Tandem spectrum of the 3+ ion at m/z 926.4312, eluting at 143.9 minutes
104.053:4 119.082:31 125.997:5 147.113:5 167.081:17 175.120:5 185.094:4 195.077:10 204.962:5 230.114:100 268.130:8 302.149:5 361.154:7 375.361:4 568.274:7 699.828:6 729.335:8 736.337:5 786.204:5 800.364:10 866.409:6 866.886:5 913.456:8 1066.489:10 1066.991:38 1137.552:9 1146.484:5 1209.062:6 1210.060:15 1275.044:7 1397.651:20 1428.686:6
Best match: TQMPSTPGFVGYNPYSHLAYNNYR
Posterior probability: 90%
Close rivals: none found
Molecular formula: C126H177N33O37S; Calculated monoisotopic mass: 2776.2704 Da; Share of listed intensity explained: 57%; Cleavages seen: 10 of 23; Protein: SWI/SNF-related matrix-associated actin-dependent regulator of chromatin subfamily E member 1 (SMARCE1, Q969G3); Protein positions: 17-40; Taxon: Homo sapiens
Fragment assignments: 230.114 -> b2 | 1397.651 -> y11 | 167.081 -> int. PS-H2O | 1066.489 -> y18 2+ | 800.364 -> b8 | 1137.552 -> y9 | 913.456 -> y7 | 729.335 -> y5 | 361.154 -> b3 | 1209.062 -> y21 2+ | 866.409 -> y14 2+ | 302.149 -> int. PGF | 175.120 -> y1 | 104.053 -> imm M | 185.094 -> int. PS

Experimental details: The sample was sourced from Homo sapiens. Sample details: material: peripheral blood mononuclear cells; treatment: inflammatory stimulation plus dexamethasone; extract: nuclear proteins; method: Q Exactive LC-MS/MS. How were the ions fragmented? By HCD.